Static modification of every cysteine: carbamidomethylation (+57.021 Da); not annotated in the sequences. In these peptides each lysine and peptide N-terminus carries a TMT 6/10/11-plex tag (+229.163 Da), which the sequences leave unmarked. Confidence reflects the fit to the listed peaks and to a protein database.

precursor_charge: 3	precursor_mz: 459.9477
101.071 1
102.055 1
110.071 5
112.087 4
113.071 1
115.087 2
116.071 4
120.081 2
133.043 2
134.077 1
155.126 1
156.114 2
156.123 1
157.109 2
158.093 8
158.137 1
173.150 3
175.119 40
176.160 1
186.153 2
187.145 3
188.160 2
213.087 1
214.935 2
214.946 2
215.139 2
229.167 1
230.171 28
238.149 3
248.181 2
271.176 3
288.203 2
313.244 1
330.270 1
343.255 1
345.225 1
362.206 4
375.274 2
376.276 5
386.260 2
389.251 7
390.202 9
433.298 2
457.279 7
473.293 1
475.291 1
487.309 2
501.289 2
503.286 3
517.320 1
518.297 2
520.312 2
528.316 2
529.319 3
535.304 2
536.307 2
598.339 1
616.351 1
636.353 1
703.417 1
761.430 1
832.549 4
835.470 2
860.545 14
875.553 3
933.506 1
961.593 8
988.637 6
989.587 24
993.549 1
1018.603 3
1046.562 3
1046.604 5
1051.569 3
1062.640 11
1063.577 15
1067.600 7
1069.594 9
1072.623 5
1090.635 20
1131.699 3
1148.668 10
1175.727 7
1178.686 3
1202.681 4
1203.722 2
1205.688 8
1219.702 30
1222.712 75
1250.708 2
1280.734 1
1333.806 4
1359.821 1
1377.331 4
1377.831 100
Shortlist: {"CIKETLR": 0.99}
Modifications: only the fixed ones | Mass error: -0.2 ppm | Explained intensity: 53% | Protein match: Lanosterol 14-alpha demethylase (CYP51A1, Q16850) | Residues: 372-378 | Neutral mass: 1376.821 Da
Labelled peaks:
- 102.055: Imm-E
- 112.087: Imm-R-NH3
- 133.043: Imm-C(cam)
- 157.109: y1-H2O
- 158.093: y1-NH3
- 175.119: y1
- 230.171: cleaved tag
- 271.176: y2-NH3
- 288.203: y2
- 362.206: a1
- 389.251: y3
- 390.202: b1
- 475.291: a2
- 503.286: b2
- 518.297: y4
- 832.549: a3
- 860.545: b3
- 875.553: y5
- 961.593: a4
- 988.637: y6
- 989.587: b4
- 1062.640: a5
- 1072.623: b5-H2O
- 1090.635: b5
- 1175.727: a6
- 1203.722: b6
- 1377.831: parent

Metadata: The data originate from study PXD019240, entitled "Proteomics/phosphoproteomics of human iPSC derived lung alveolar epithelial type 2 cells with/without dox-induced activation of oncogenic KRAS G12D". Sample from Homo sapiens. The digest was prepared with trypsin. MS used: Q Exactive HF-X. The peak lists were processed by MaxQuant, which moves fragments of known charge to their 1+ m/z.